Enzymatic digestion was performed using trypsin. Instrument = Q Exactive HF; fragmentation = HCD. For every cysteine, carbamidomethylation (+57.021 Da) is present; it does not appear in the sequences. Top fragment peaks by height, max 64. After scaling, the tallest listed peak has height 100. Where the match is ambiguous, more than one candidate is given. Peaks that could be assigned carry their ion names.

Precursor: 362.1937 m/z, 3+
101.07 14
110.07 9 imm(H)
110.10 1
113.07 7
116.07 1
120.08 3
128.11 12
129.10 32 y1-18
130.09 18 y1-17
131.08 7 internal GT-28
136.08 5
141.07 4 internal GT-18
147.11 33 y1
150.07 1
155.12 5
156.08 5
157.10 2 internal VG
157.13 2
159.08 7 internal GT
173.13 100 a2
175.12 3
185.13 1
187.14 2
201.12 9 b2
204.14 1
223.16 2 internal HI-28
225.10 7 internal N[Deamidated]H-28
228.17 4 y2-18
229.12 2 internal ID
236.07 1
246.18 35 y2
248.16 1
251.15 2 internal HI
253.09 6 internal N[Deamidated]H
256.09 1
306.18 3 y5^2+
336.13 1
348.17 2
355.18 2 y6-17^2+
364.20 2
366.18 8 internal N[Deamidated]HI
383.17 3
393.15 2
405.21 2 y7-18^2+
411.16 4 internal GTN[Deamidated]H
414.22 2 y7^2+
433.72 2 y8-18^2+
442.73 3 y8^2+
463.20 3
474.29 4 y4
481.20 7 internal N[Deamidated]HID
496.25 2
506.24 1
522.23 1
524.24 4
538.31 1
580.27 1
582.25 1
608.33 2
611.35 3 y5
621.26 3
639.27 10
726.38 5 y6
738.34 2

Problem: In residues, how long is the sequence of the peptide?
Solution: Residues: 10.

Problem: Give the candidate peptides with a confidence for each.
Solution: TVGTN[Deamidated]HIDVK (99%)

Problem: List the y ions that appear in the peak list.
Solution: y1, y2, y4, y5, y6, y7 and y8.

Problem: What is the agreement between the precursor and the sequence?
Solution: The m/z should be 362.1926 in theory, so the error is +3.0 ppm.